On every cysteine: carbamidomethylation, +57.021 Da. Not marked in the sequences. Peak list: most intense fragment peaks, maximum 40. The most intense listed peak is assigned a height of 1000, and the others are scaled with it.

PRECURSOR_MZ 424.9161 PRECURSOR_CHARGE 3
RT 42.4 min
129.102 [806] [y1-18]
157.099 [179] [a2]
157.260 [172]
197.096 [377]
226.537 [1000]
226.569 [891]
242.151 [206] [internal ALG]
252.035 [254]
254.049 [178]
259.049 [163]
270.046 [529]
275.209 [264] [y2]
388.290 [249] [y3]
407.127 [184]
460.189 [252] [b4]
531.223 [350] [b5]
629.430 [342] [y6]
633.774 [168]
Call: SPQM[Oxidation]ALGAIIKK (90%)
Chemical formula: C56H101N15O16S | Monoisotopic mass: 1271.7271 Da | Precursor mass error: -0.5 ppm | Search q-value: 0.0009

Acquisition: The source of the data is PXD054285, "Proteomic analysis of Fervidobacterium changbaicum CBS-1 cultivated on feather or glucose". Source organism: Fervidobacterium changbaicum. Conditions of this sample: strain: CBS-1; genome: CP026721. Protein digestion was performed with trypsin. MS instrument: Orbitrap Exploris 480.